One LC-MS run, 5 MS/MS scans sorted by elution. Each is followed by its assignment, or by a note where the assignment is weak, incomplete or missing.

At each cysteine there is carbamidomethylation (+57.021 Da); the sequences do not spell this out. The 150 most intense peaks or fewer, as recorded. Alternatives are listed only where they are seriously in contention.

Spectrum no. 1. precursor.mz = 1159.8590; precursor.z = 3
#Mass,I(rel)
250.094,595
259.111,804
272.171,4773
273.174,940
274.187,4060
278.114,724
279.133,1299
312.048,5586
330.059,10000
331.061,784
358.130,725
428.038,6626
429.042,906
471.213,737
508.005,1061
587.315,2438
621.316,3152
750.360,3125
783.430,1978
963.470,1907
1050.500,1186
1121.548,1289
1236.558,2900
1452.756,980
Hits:
1. GETQINDQLIGYGQWEYNMDASNVEGSQTTK with an M+1 precursor (about even, 55%)
2. something else (about even, 45%)
Assignments: 278.114 is internal GYG, 621.316 is y6, 750.360 is y7, 963.470 is y9, 1050.500 is y10, 1121.548 is y11, 1236.558 is y12

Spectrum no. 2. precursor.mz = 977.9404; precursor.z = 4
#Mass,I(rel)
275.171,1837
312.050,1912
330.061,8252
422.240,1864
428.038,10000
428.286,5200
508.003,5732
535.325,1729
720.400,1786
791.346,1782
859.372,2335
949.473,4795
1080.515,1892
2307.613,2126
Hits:
1. TGYSYWHHIYTDGYYQQGYSLGDAMGGDGQLFAGK with an M+2 precursor (about even, 60%)
2. something else (about even, 40%)
Assignments: 275.171 is y3, 422.240 is y4, 535.325 is y5, 720.400 is y7, 791.346 is b13++, 949.473 is y10, 1080.515 is y11

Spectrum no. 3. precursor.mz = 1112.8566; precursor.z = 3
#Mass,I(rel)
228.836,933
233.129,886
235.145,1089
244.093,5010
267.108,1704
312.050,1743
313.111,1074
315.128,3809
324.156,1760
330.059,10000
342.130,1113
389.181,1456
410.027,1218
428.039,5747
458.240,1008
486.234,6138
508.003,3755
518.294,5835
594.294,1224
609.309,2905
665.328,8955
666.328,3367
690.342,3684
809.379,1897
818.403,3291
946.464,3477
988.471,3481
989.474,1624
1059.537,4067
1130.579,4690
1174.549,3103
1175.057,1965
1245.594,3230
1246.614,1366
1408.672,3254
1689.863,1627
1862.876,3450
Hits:
1. HELDVAPPEPPYQPDEIYDALQQGDTLER with an M+1 precursor (more likely than not, 75%)
2. HELDVAPPEPPYQ(+0.98)PDEIYDALQQGDTLER (less likely, 10%)
Deamidation and a 13C precursor both add about 1 Da.
Assignments, taking the likeliest candidate: 267.108 is b2, 324.156 is b6-H2O++, 342.130 is internal PDE, 389.181 is internal PYQ, 486.234 is internal PPYQ, 518.294 is y4, 594.294 is b5, 665.328 is b6, 666.328 is b6 13C, 690.342 is y6, 818.403 is y7, 946.464 is y8, 988.471 is b9, 989.474 is b9 13C, 1059.537 is y9, 1130.579 is y10, 1174.549 is y20++, 1175.057 is y20++ 13C, 1245.594 is y11, 1408.672 is y12, 1862.876 is y16

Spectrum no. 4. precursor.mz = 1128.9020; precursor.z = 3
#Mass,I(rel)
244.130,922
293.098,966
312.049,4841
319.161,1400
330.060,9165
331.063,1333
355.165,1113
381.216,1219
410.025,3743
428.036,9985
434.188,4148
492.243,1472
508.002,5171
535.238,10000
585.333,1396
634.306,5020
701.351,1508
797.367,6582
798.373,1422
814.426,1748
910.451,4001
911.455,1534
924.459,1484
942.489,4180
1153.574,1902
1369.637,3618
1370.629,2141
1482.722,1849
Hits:
1. LGVQSTDIQPSPVSGM(+15.99)STVLTDSGVLYVTDDGK with an M+2 precursor (highly likely, 90%)
Assignments: 244.130 is internal VSG, 319.161 is y3, 381.216 is b4-NH3, 434.188 is y4, 535.238 is y5, 634.306 is y6, 701.351 is b7, 797.367 is y7, 798.373 is y7 13C, 814.426 is b8, 910.451 is y8, 911.455 is y8 13C, 942.489 is b9, 1153.574 is y11, 1369.637 is y13, 1370.629 is y13 13C, 1482.722 is y14

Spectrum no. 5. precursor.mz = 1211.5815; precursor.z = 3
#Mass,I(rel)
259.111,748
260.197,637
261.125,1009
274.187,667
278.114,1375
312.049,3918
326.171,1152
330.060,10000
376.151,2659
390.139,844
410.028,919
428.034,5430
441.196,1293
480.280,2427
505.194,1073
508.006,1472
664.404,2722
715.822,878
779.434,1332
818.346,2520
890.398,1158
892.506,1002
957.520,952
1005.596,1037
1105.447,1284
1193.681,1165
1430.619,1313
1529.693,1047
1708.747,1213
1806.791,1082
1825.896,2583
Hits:
1. YNPEVDTAPHSAFYDVPYDEQTSLLDALGYIK with an M+1 precursor (more likely than not, 80%)
2. YN(+0.98)PEVDTAPHSAFYDVPYDEQTSLLDALGYIK (less likely, 10%)
Deamidation and a 13C precursor both add about 1 Da.
Assignments, taking the likeliest candidate: 260.197 is y2, 278.114 is b2, 326.171 is internal PEV, 376.151 is internal PYD, 441.196 is internal PEVD, 480.280 is y4, 505.194 is internal PYDE, 664.404 is y6, 779.434 is y7, 890.398 is b8, 892.506 is y8, 1005.596 is y9, 1193.681 is y11, 1806.791 is b16, 1825.896 is y16

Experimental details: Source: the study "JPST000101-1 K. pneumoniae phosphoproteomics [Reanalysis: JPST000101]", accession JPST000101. The material is from Klebsiella pneumoniae. Phosphoproteomics of bacteria using a phosphopeptide enrichment protocol designed to identify over 1000 phosphopeptides from a single bacterial sample, used to define serine/threonine phosphorylation motifs. Conditions of this sample: extract: phosphopeptide enrichment. Protease: trypsin. The experiment used TripleTOF 5600 as its mass spectrometer.